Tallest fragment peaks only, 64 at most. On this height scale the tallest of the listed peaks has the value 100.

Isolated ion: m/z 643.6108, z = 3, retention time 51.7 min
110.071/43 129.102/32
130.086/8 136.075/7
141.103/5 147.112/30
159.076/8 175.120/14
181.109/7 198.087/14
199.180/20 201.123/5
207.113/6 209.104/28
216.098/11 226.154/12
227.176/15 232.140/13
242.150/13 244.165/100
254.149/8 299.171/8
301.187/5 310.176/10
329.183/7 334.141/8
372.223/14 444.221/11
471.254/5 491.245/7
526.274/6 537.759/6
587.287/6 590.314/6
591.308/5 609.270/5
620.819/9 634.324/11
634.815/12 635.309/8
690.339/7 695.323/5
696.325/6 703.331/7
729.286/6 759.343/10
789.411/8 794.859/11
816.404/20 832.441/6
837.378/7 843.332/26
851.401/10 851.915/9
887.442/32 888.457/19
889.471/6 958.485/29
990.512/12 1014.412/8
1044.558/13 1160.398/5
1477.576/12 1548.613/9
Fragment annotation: 147.112 y1 +K, 244.165 y2 +P, 209.104 b2 +HA, 526.274 b5 +GFI, 729.286 b12(2+), 843.332 b14(2+) +LD, 129.102 y1-H2O, 130.086 y1-NH3, 226.154 y2-H2O, 181.109 a2, 110.071 H immonium
Peptide candidates:
* HAGFIC(cam)AC(cam)C(cam)HQDLDPK, 90%
Elemental formula: C80H121N25O25S3
Precursor mass error: -1.1 ppm
Intensity explained: 36%
Bond coverage: 5 of 15
Residues the ladder does not order: H1-A2, G3-I5, C6-D12, L13-D14

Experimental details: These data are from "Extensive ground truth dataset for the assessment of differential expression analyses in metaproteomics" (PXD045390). Digest: trypsin. Fragmentation by HCD; spectra measured on Orbitrap Exploris 480.